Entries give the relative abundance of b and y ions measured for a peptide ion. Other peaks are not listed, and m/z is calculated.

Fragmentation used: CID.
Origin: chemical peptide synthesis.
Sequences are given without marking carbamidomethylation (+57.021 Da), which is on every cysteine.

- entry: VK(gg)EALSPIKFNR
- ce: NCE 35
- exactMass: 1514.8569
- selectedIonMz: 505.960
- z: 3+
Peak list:
175.119 = 10 (y1)
271.650 = 30 (b4^2+)
282.666 = 40 (y4^2+)
289.162 = 20 (y2)
339.208 = 20 (y5^2+)
342.214 = 80 (b2)
371.708 = 30 (b6^2+)
387.735 = 340 (y6^2+)
420.235 = 40 (b7^2+)
431.251 = 120 (y7^2+)
436.230 = 260 (y3)
471.256 = 80 (b3)
487.793 = 140 (y8^2+)
523.311 = 160 (y9^2+)
542.293 = 20 (b4)
564.325 = 220 (y4)
587.833 = 1000 (y10^2+)
655.377 = 60 (b5)
671.380 = 20 (b11^2+)
677.409 = 60 (y5)
708.902 = 370 (y11^2+)
742.409 = 100 (b6)
774.462 = 120 (y6)
861.494 = 30 (y7)
952.546 = 60 (b8)

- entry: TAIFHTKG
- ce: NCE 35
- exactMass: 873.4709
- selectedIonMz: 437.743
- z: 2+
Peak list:
173.092 = 540 (b2)
204.134 = 60 (y2)
221.624 = 20 (y4^2+)
285.655 = 40 (b5^2+)
286.176 = 230 (b3)
295.158 = 30 (y5^2+)
305.182 = 230 (y3)
351.700 = 960 (y6^2+)
387.219 = 290 (y7^2+)
400.227 = 240 (b7^2+)
442.241 = 90 (y4)
570.303 = 140 (b5)
589.309 = 990 (y5)
671.351 = 80 (b6)
702.393 = 1000 (y6)
773.430 = 40 (y7)

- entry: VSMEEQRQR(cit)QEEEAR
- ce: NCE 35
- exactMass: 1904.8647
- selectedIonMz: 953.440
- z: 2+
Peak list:
375.199 = 290 (y3)
447.191 = 10 (b4)
504.241 = 490 (y4)
576.233 = 20 (b5)
633.284 = 530 (y5)
665.827 = 390 (y10^2+)
730.348 = 180 (y11^2+)
761.342 = 1000 (y6)
766.344 = 20 (b12^2+)
830.865 = 20 (b13^2+)
860.393 = 200 (b7)
866.384 = 30 (b14^2+)
918.428 = 140 (y7)
988.452 = 60 (b8)
1046.486 = 90 (y8)
1145.537 = 20 (b9)
1273.595 = 30 (b10)
1402.638 = 260 (b11)
1531.681 = 100 (b12)
1660.723 = 250 (b13)
1731.760 = 110 (b14)

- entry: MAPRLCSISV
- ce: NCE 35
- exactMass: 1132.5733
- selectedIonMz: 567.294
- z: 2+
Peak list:
203.085 = 20 (b2)
205.118 = 120 (y2)
405.234 = 20 (y4)
456.239 = 60 (b4)
465.238 = 80 (b8^2+)
466.255 = 280 (y8^2+)
501.774 = 20 (y9^2+)
508.754 = 1000 (b9^2+)
729.353 = 80 (b6)
816.385 = 40 (b7)
929.470 = 320 (b8)
931.503 = 130 (y8)
1016.502 = 50 (b9)

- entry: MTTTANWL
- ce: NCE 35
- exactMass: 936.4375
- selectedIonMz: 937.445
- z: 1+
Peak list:
318.181 = 11 (y2)
432.224 = 108 (y3)
435.191 = 32 (b4)
503.261 = 43 (y4)
506.228 = 108 (b5)
604.309 = 194 (y5)
620.271 = 323 (b6)
705.357 = 215 (y6)
806.404 = 1000 (y7)

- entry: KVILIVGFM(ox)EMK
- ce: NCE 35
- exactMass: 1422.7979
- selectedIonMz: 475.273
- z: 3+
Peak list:
147.113 = 20 (y1)
277.619 = 20 (y4^2+)
333.749 = 100 (b6^2+)
351.153 = 40 (y5^2+)
362.260 = 100 (b7^2+)
379.664 = 140 (y6^2+)
429.198 = 160 (y7^2+)
435.794 = 40 (b8^2+)
454.339 = 1000 (b4)
542.282 = 10 (y9^2+)
554.231 = 90 (y4)
567.423 = 160 (b5)
573.833 = 20 (b10^2+)
598.825 = 40 (y10^2+)
639.353 = 80 (b11^2+)
648.359 = 140 (y11^2+)
666.491 = 70 (b6)
701.300 = 50 (y5)
723.513 = 30 (b7)
758.321 = 100 (y6)
870.581 = 10 (b8)

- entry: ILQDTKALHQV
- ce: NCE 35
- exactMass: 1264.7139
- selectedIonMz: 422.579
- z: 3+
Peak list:
227.175 = 170 (b2)
246.145 = 20 (y2)
348.214 = 10 (y6^2+)
350.205 = 20 (b6^2+)
355.234 = 20 (b3)
383.204 = 70 (y3)
398.737 = 600 (y7^2+)
456.251 = 50 (y8^2+)
470.261 = 210 (b4)
496.288 = 20 (y4)
510.795 = 170 (b9^2+)
520.280 = 1000 (y9^2+)
567.325 = 60 (y5)
574.825 = 20 (b10^2+)
576.822 = 510 (y10^2+)
796.468 = 10 (y7)

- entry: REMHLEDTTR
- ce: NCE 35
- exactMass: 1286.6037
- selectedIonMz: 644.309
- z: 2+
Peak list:
276.167 = 29 (y2)
286.151 = 59 (b2)
377.214 = 676 (y3)
398.692 = 59 (b6^2+)
417.191 = 59 (b3)
436.217 = 29 (y7^2+)
456.206 = 59 (b7^2+)
492.241 = 294 (y4)
501.737 = 59 (y8^2+)
506.729 = 59 (b8^2+)
554.250 = 88 (b4)
557.253 = 88 (b9^2+)
566.259 = 118 (y9^2+)
621.284 = 353 (y5)
667.334 = 88 (b5)
734.368 = 88 (y6)
796.377 = 265 (b6)
871.427 = 88 (y7)
911.404 = 1000 (b7)
1002.467 = 118 (y8)
1012.452 = 29 (b8)
1113.499 = 88 (b9)
1131.510 = 147 (y9)

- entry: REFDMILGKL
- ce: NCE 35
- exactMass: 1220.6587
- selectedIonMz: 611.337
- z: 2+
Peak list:
260.197 = 80 (y2)
286.151 = 10 (b2)
317.218 = 140 (y3)
430.302 = 130 (y4)
453.231 = 10 (b7^2+)
481.742 = 10 (b8^2+)
543.386 = 30 (y5)
545.789 = 90 (b9^2+)
548.246 = 370 (b4)
674.427 = 250 (y6)
679.287 = 110 (b5)
792.371 = 540 (b6)
905.455 = 1000 (b7)
936.522 = 10 (y8)
962.476 = 610 (b8)
1065.565 = 10 (y9)
1090.571 = 70 (b9)

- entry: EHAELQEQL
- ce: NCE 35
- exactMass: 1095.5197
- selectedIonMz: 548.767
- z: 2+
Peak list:
260.160 = 90 (y2)
267.109 = 20 (b2)
338.146 = 20 (b3)
354.669 = 60 (b6^2+)
389.203 = 120 (y3)
419.190 = 270 (b7^2+)
467.188 = 80 (b4)
483.220 = 1000 (b8^2+)
517.262 = 130 (y4)
580.273 = 210 (b5)
630.346 = 50 (y5)
708.331 = 500 (b6)
830.425 = 20 (y7)
837.374 = 230 (b7)
965.432 = 120 (b8)

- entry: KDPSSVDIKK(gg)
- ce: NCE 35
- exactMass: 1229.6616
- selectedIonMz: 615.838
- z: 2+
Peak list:
244.129 = 180 (b2)
261.156 = 230 (y1)
341.182 = 20 (b3)
389.251 = 190 (y2)
428.214 = 30 (b4)
445.751 = 20 (y7^2+)
485.764 = 70 (b9^2+)
494.277 = 430 (y8^2+)
502.335 = 630 (y3)
515.246 = 30 (b5)
551.791 = 200 (y9^2+)
716.430 = 80 (y5)
729.341 = 460 (b7)
803.462 = 120 (y6)
842.425 = 120 (b8)
890.494 = 70 (y7)
970.520 = 250 (b9)
987.547 = 1000 (y8)
1102.574 = 210 (y9)

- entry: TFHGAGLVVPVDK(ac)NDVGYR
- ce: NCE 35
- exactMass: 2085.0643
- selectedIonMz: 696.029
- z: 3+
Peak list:
338.182 = 30 (y2)
392.211 = 40 (b8^2+)
395.204 = 170 (y3)
441.745 = 160 (b9^2+)
447.227 = 20 (y7^2+)
490.272 = 80 (b10^2+)
494.272 = 60 (y4)
504.741 = 30 (y8^2+)
539.806 = 60 (b11^2+)
597.319 = 30 (b12^2+)
602.801 = 1000 (y10^2+)
609.299 = 40 (y5)
652.336 = 180 (y11^2+)
682.372 = 100 (b13^2+)
684.346 = 70 (b7)
723.342 = 90 (y6)
739.394 = 40 (b14^2+)
783.415 = 260 (b8)
796.907 = 110 (b15^2+)
846.441 = 280 (b16^2+)
850.952 = 10 (y16^2+)
874.952 = 90 (b17^2+)
882.483 = 770 (b9)
893.448 = 40 (y7)
956.484 = 230 (b18^2+)
1008.474 = 100 (y8)
1078.604 = 30 (b11)
1107.543 = 30 (y9)
1204.596 = 240 (y10)